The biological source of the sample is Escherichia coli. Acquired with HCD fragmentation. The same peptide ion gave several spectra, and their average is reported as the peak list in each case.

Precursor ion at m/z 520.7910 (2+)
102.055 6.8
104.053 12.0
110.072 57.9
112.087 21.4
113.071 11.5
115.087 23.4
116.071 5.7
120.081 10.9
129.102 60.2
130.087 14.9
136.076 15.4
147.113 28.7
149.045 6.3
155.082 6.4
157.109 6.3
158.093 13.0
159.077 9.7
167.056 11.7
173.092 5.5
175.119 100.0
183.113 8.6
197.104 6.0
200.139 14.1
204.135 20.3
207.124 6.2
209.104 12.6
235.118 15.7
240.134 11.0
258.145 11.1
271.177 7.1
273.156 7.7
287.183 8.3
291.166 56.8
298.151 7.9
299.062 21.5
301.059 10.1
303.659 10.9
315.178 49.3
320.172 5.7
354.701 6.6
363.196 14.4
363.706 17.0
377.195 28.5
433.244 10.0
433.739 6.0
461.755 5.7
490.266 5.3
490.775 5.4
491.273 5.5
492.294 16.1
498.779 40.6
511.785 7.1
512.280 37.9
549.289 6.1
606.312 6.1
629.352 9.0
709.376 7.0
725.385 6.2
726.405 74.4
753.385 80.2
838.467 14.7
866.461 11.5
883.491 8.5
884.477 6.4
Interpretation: TGRPHGFLR
Confidence: 99%
Modified residues: none
Molecular formula: C46H73N17O11
Protein: Small ribosomal subunit protein uS14 (rpsN, P0AG59)
Residues: 67-75
Organism: Escherichia coli
Order not fixed by the main ion series: T1-G2
Labelled peaks:
110.072  H immonium
112.087  R-NH3 immonium
120.081  F immonium
157.109  y1-H2O
158.093  y1-NH3
159.077  b2
175.119  y1
207.124  int PH-CO
235.118  int PH
271.177  y2-NH3
287.183  a3
298.151  b3-NH3
303.659  b6++
315.178  b3
363.706  y6++
377.195  b7++
433.244  y7-NH3++
433.739  b8++
461.755  y8-NH3++
492.294  y4
511.785  precursor-H2O++
512.280  precursor-NH3++
549.289  b5
606.312  b6
629.352  y5
709.376  y6-NH3
725.385  a7
726.405  y6
753.385  b7
838.467  a8
866.461  b8